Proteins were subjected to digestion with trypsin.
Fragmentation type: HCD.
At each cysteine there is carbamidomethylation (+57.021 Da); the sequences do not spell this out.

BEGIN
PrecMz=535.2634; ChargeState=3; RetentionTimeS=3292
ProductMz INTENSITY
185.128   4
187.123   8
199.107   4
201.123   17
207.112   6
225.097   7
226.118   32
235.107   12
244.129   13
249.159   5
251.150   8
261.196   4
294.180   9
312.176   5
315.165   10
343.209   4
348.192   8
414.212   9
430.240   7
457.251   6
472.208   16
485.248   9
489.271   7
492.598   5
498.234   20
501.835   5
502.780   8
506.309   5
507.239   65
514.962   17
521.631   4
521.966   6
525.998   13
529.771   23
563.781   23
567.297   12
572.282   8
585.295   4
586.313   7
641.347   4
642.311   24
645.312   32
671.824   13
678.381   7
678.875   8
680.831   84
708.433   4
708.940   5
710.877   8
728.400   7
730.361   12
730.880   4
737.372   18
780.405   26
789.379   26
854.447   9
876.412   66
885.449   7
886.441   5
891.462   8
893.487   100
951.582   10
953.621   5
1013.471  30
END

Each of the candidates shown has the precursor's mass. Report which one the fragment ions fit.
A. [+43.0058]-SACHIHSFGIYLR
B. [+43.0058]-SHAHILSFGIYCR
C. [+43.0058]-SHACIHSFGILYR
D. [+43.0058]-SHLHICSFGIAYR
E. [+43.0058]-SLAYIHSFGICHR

E, sequence [+43.0058]-SLAYIHSFGICHR.

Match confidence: 0.99
Interpreted peaks: 680.831 [y(11)^2] | 876.412 [y(7)] | 507.239 [y(8)^2] | 226.118 [b(2)-H2O] | 645.312 [y(10)^2] | 1013.471 [y(8)] | 789.379 [y(6)] | 642.311 [y(5)] | 563.781 [y(9)^2] | 498.234 [y(8)-H2O^2] | 737.372 [y(12)^2] | 472.208 [y(3)] | 244.129 [b(2)] | 671.824 [y(11)-H2O^2] | 235.107 [int(AY)] | 315.165 [b(3)] | 485.248 [int(AYIH)] | 414.212 [int(YIH)] | 251.150 [int(IH)] | 348.192 [int(LAY)] | 225.097 [int(HS)] | 207.112 [int(AY-CO)] | 312.176 [y(2)] | 185.128 [int(LA)] | 585.295 [y(4)]